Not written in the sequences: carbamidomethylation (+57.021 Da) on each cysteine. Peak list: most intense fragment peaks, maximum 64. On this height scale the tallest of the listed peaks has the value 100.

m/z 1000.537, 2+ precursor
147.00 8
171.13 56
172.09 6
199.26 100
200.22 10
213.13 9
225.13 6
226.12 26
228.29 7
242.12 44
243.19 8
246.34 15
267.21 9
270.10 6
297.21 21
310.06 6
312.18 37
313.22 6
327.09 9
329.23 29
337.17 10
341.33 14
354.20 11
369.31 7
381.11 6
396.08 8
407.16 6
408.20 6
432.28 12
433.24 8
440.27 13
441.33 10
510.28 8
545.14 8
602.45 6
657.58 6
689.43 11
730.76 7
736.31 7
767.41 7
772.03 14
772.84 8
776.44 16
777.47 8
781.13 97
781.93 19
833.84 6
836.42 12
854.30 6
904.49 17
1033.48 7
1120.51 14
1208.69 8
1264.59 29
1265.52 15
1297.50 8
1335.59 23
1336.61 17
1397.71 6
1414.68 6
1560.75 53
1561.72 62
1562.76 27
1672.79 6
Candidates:
1) VVLQPQAGSSQ[Deamidated]GASSGLSVVK [98%]
Modifications: deamidation on Q11 | Theoretical neutral mass: 1999.0586 Da | Matched intensity: 59% | Bond coverage: 13 of 20 | Source protein: Chromodomain-helicase-DNA-binding protein 8 (CHD8, Q9HCK8) | Location: 400-420 | Organism: Homo sapiens | Measured neutral mass: 1999.059 Da | Residues the ladder does not order: P5-Q6, G8-S9, G12-S14, G16-L17, S18-V19
Ion assignments: 147.00 (y1); 171.13 (a2); 199.26 (b2); 228.29 (y2-H2O); 246.34 (y2); 312.18 (b3); 432.28 (y4); 440.27 (b4); 602.45 (y6); 689.43 (y7); 736.31 (b7); 772.03 (y17-H2O^2); 776.44 (y8 or b8-NH3); 781.13 (y17^2); 904.49 (y10); 1033.48 (y11); 1120.51 (y12); 1264.59 (y14); 1265.52 (y14 isotope); 1335.59 (y15); 1336.61 (y15 isotope); 1560.75 (y17); 1561.72 (y17 isotope)

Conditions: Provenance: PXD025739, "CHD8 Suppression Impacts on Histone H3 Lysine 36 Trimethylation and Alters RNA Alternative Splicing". Sample from Homo sapiens. The enzyme used for digestion was trypsin. Instrument: Orbitrap Fusion; fragmentation: HCD. MS2 resolution: low (0.5 m/z tolerance).